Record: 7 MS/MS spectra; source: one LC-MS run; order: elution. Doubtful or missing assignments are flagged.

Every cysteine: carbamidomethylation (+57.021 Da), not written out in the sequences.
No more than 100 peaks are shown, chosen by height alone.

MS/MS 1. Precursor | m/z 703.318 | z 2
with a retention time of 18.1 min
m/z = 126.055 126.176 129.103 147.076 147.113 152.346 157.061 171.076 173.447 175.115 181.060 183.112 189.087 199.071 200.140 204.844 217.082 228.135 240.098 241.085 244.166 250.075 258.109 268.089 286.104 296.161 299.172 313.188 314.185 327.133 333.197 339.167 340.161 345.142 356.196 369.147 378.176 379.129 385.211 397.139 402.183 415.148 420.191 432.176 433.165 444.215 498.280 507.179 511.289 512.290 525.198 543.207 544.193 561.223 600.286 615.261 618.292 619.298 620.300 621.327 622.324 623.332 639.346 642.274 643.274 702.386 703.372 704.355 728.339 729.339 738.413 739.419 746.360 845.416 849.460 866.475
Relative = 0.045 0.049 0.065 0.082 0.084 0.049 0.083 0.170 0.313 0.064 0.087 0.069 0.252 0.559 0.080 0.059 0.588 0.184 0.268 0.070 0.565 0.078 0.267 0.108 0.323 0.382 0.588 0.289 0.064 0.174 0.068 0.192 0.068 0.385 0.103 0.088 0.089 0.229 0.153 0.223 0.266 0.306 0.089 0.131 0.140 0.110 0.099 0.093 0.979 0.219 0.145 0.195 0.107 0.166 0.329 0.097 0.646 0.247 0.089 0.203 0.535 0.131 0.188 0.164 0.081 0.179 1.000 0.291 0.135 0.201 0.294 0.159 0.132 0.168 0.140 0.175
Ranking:
1. ESSEQVQP(ox)TCPK - toss-up
2. ESSEQVQPTCP(ox)K - long shot
Localization is not certain.
Fragment annotation for the first candidate: 618.292: y5, 217.082: b2, 244.166: y2, 199.071: b2-H2O, 345.142: internal SEQ, 600.286: y5-H2O, 286.104: b3-H2O, 415.148: b4-H2O, 189.087: a2, 619.298: y5+i, 729.339: y6-NH3, 543.207: b5-H2O, 327.133: internal SEQ-H2O, 845.416: y7, 561.223: b5, 642.274: b6-H2O, 433.165: b4, 728.339: y6-H2O, 746.360: y6, 432.176: internal SSEQ, 544.193: b5-NH3, 356.196: internal QVQ, 620.300: y5+2i, 147.113: y1, 643.274: b6-H2O+i, 129.103: y1-H2O

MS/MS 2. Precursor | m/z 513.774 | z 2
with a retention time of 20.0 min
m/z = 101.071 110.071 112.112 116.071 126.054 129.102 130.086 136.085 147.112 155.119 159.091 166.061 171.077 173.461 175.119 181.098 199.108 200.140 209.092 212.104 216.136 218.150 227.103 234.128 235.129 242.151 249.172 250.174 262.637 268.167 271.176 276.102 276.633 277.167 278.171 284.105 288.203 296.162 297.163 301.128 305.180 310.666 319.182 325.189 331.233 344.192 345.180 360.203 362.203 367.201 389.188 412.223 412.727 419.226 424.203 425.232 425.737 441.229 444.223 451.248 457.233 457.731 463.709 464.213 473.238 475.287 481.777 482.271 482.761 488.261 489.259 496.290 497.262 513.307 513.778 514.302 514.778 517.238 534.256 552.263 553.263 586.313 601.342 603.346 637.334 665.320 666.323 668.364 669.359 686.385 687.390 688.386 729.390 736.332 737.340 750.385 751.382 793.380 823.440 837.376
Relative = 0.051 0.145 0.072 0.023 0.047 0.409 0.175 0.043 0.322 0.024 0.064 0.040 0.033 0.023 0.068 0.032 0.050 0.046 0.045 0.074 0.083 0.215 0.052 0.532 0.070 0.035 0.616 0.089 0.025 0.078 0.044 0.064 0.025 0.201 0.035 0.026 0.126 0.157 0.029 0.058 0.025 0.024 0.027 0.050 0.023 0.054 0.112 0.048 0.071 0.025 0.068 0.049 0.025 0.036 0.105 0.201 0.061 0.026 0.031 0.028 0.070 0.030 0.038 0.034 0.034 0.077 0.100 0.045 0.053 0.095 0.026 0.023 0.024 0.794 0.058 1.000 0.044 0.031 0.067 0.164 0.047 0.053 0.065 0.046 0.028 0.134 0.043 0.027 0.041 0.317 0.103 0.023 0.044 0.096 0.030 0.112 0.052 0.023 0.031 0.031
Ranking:
1. (+26)-LHM(ox)QLQSK - very likely
Source protein: Beta-soluble NSF attachment protein (Napb, P28663)
Fragment annotation: 249.172: a2, 129.102: y1-H2O, 147.112: y1, 686.385: y6-CH4SO, 277.167: b2, 130.086: y1-NH3, 552.263: b4, 110.071: immonium H, 345.180: y3-NH3, 750.385: y6, 424.203: b3, 687.390: y6-CH4SO+i, 481.777: p-CH4SO^2, 488.261: b4-CH4SO, 250.174: a2+i, 216.136: y2-H2O, 475.287: y4, 112.112: a1, 362.203: y3, 389.188: internal M(ox)QL, 601.342: b5-CH4SO, 344.192: y3-H2O, 586.313: y5-NH3, 751.382: y6+i, 101.071: immonium Q, 412.223: y7-CH4SO^2, 360.203: b3-CH4SO, 553.263: b4+i, 603.346: y5, 278.171: b2+i, 444.223: y7^2, 823.440: y7-CH4SO, 489.259: b4-CH4SO+i, 276.633: b4^2, 412.727: y7-CH4SO^2+i

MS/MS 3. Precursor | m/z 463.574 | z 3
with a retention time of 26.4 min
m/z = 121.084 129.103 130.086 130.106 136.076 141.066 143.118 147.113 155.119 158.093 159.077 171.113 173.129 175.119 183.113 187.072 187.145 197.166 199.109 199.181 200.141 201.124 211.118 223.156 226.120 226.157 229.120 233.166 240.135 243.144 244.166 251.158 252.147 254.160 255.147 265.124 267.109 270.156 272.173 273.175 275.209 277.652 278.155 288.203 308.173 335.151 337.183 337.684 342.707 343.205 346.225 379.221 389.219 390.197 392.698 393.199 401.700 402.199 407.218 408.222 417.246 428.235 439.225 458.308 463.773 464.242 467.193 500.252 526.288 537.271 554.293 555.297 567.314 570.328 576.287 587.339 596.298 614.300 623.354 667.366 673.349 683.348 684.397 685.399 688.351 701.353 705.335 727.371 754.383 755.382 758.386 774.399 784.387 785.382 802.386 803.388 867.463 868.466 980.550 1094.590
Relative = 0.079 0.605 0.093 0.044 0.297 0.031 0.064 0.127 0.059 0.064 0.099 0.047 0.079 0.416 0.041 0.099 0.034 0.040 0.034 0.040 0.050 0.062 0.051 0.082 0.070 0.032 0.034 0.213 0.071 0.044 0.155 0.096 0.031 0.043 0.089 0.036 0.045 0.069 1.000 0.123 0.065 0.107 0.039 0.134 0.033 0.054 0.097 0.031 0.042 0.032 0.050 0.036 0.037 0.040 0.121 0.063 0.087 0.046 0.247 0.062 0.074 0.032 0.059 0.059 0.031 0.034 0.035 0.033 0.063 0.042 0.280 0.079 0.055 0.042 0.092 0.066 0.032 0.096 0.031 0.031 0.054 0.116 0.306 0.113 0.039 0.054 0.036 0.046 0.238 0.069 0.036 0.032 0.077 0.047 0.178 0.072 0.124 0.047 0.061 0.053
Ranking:
1. (ac)-ARHFFTVTDPR - likely
Fragment annotation: 272.173: y2, 175.119: y1, 554.293: b4, 407.218: b3, 802.386: b6, 273.175: y2+i, 392.698: b6-H2O^2, 683.348: b5-H2O, 255.147: y2-NH3, 401.700: b6^2, 555.297: b4+i, 784.387: b6-H2O, 803.388: b6+i, 270.156: b2, 158.093: y1-NH3, 393.199: b6-H2O^2+i, 526.288: a4, 408.222: b3+i, 701.353: b5, 402.199: b6^2+i, 254.160: y2-H2O, 390.197: b3-NH3, 688.351: y6, 379.221: a3, 252.147: b2-H2O

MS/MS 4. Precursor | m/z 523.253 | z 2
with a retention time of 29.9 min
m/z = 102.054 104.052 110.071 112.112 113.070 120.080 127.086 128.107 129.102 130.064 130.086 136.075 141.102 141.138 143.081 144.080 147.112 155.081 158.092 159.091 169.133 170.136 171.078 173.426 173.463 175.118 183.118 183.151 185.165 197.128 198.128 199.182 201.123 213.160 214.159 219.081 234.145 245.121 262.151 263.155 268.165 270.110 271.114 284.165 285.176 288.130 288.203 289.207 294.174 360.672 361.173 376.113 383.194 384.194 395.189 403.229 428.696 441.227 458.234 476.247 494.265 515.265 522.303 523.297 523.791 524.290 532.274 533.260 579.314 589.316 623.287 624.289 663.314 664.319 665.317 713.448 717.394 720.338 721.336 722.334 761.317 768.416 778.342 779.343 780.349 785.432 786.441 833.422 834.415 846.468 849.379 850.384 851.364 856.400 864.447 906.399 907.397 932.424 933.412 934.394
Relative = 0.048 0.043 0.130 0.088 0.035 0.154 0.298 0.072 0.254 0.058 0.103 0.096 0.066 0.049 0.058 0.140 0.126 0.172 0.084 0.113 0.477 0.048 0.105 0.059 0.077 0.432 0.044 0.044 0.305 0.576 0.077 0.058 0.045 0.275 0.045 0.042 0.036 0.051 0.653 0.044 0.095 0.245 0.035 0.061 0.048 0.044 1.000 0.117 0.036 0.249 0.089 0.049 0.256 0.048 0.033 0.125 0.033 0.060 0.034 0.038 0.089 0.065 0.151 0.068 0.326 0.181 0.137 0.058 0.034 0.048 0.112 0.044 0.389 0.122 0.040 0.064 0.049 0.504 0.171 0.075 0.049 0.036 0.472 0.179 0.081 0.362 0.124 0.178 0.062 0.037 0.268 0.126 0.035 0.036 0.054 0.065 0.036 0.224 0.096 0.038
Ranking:
1. (+26)-LGADMEDLR - very likely
Source protein: Apolipoprotein E (Apoe, P08226)
Fragment annotation: 288.203: y2, 197.128: b2, 169.133: a2, 778.342: y6, 175.118: y1, 663.314: y5, 849.379: y7, 383.194: b4, 779.343: y6+i, 532.274: y4, 850.384: y7+i, 403.229: y3, 664.319: y5+i, 289.207: y2+i, 268.165: b3, 112.112: a1, 158.092: y1-NH3, 780.349: y6+2i, 906.399: y8, 761.317: y6-NH3, 170.136: a2+i, 384.194: b4+i, 102.054: immonium E, 104.052: immonium M, 665.317: y5+2i, 907.397: y8+i

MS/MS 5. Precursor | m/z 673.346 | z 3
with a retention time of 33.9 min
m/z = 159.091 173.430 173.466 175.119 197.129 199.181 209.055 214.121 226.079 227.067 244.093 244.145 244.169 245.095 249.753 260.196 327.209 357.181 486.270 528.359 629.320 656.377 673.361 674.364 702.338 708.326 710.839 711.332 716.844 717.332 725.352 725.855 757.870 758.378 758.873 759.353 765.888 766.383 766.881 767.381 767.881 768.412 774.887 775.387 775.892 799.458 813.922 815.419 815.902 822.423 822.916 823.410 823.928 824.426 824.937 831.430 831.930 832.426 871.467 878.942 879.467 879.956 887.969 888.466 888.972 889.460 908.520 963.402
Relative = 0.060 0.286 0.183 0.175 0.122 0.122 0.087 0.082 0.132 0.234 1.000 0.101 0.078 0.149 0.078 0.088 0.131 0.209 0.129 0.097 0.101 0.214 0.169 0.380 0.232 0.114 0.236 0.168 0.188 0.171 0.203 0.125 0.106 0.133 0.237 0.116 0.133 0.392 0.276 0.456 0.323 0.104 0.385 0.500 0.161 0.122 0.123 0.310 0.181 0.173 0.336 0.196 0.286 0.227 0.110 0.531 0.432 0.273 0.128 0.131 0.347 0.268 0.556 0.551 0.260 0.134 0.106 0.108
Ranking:
1. DQLIVNLLKEEQAPQNK with a calcium ion in place of two protons (+37.947 Da) (unlocalised) - toss-up
Fragment annotation: 244.093: b2, 887.969: y15^2, 888.466: y15^2+i, 831.430: y14^2, 775.387: y13^2+i, 767.381: y13-NH3^2+2i, 831.930: y14^2+i, 766.383: y13-NH3^2, 774.887: y13^2, 879.467: y15-NH3^2, 822.916: y14-NH3^2, 767.881: y13-NH3^2+3i, 815.419: b14^2, 766.881: y13-NH3^2+i, 832.426: y14^2+2i, 888.972: y15^2+2i, 758.873: b13-NH3^2+i, 227.067: b2-NH3, 357.181: b3, 725.352: y12^2, 716.844: y12-NH3^2, 822.423: y14-H2O^2, 775.892: y13^2+2i, 245.095: b2+i, 758.378: b13-NH3^2, 765.888: y13-H2O^2, 226.079: b2-H2O, 486.270: y4, 725.855: y12^2+i, 963.402: y8-H2O, 757.870: b13-H2O^2, 214.121: internal VN

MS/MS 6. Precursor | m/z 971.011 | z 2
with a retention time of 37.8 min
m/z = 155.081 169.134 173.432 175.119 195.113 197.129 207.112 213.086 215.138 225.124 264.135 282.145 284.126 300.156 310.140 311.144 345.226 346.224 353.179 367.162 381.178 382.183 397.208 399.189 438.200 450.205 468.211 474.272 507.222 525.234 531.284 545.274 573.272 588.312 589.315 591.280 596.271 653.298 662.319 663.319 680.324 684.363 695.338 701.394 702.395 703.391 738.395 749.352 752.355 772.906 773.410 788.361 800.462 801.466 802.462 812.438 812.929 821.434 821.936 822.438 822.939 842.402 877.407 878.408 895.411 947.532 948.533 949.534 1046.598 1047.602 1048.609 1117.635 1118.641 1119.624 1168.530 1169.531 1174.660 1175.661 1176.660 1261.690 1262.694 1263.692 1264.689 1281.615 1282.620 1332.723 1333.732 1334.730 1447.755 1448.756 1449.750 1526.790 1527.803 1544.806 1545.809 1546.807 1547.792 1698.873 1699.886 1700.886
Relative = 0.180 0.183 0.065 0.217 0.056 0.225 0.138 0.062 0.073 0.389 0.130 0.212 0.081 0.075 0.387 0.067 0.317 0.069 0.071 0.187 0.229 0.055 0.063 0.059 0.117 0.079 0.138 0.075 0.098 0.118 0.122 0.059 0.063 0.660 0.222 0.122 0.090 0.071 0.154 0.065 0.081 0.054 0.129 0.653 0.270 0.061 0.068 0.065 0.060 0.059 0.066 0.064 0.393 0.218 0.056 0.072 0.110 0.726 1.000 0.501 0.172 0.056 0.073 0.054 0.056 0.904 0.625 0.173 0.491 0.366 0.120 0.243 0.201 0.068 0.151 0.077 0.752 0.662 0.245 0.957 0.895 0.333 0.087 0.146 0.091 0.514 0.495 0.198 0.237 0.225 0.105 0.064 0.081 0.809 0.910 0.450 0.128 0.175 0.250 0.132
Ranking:
1. (ac)-LSGPPDASGAVFVLGGEGLR - toss-up
Fragment annotation: 821.936: y17^2+i, 1261.690: y13, 1545.809: y16+i, 947.532: y9, 1262.694: y13+i, 1544.806: y16, 1174.660: y12, 821.434: y17^2, 1175.661: y12+i, 588.312: y6, 701.394: y7, 948.533: y9+i, 1332.723: y14, 822.438: y17^2+2i, 1333.732: y14+i, 1046.598: y10, 1546.807: y16+2i, 800.462: y8, 225.124: b2-H2O, 310.140: internal PPD, 1047.602: y10+i, 1263.692: y13+2i, 345.226: y3, 702.395: y7+i, 1699.886: y18+i, 1176.660: y12+2i, 1117.635: y11, 1447.755: y15, 381.178: internal PPDA, 1448.756: y15+i, 589.315: y6+i, 801.466: y8+i, 175.119: y1, 282.145: b3-H2O, 1118.641: y11+i, 1334.730: y14+2i, 367.162: internal GPPD, 155.081: internal GP, 1698.873: y18, 949.534: y9+2i, 822.939: y17^2+3i, 662.319: b7-H2O, 468.211: internal PPDAS, 1700.886: y18+2i, 531.284: y5, 591.280: b6-H2O, 1048.609: y10+2i, 525.234: internal PPDASG, 1449.750: y15+2i, 1264.689: y13+3i, 680.324: b7, 1527.803: y16-H2O+i, 284.126: internal PDA, 474.272: y4, 300.156: b3, 877.407: b10-H2O, 215.138: a2, 311.144: internal PPD+i, 773.410: y16^2+i, 663.319: b7-H2O+i, 749.352: b8-H2O, 1526.790: y16-H2O, 397.208: b4, 213.086: internal PD, 772.906: y16^2, 195.113: internal PP, 895.411: b10, 802.462: y8+2i, 382.183: internal PPDA+i, 878.408: b10-H2O+i, 684.363: y7-NH3

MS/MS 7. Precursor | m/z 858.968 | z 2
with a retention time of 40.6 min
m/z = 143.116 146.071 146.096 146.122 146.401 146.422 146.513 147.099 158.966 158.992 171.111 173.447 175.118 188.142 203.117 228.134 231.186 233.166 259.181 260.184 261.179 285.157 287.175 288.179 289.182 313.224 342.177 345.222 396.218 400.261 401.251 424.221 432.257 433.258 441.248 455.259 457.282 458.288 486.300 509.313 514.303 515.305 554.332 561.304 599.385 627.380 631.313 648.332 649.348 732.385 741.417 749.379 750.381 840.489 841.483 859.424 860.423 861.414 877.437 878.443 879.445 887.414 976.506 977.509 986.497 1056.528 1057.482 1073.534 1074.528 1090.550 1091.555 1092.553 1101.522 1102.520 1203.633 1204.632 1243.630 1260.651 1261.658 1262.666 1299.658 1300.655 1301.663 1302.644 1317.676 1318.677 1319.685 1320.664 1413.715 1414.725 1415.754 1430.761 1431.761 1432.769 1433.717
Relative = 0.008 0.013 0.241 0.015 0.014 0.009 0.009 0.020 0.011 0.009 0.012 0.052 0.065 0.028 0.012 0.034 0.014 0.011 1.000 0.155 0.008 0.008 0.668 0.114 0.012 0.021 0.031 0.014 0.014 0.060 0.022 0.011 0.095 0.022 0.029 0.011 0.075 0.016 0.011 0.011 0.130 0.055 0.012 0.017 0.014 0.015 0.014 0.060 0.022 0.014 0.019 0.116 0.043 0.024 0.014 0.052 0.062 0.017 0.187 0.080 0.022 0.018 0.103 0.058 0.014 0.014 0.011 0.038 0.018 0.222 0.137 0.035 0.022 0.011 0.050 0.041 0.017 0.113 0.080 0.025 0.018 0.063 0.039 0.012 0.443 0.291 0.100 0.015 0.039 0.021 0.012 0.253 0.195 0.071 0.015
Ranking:
1. (+26)-LFIGGLNVQTSESGLR - very likely
Source protein: Heterogeneous nuclear ribonucleoprotein A0 (Hnrnpa0, Q9CX86)
Fragment annotation: 259.181: a2, 287.175: b2, 1317.676: y13, 1318.677: y13+i, 1430.761: y14, 1090.550: y10, 1431.761: y14+i, 877.437: y8, 260.184: a2+i, 1091.555: y10+i, 514.303: b5, 749.379: y7, 288.179: b2+i, 1260.651: y12, 976.506: y9, 1319.685: y13+2i, 432.257: y4, 878.443: y8+i, 1261.658: y12+i, 457.282: b4, 1432.769: y14+2i, 175.118: y1, 1300.655: y13-NH3, 648.332: y6, 400.261: b3, 977.509: y9+i, 515.305: b5+i, 1203.633: y11, 750.381: y7+i, 1204.632: y11+i, 1301.663: y13-NH3+i, 1092.553: y10+2i, 228.134: internal LN, 342.177: internal NVQ, 1262.666: y12+2i, 879.445: y8+2i, 433.258: y4+i, 1299.658: y13-H2O, 561.304: y5, 1243.630: y12-NH3, 458.288: b4+i, 627.380: b6, 345.222: y3, 171.111: internal IG, 289.182: b2+2i, 455.259: internal LNVQ, 285.157: internal GLN

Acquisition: Organism of origin: Mus musculus. Tissue lysed in RIPA buffer, acetone precipitated, reduced and alkylated, separated by SDS-PAGE, each lane cut into 15 slices and digested in-gel with trypsin; nanoLC-MS/MS on Orbitrap Fusion, 30 min C18 gradient, HCD, data-dependent label-free acquisition. Sample details: material: cerebral cortex; treatment: naive (no nerve injury); fraction: 5. The protease here was trypsin. Peptides were fragmented with HCD and the spectra were recorded on Orbitrap Fusion.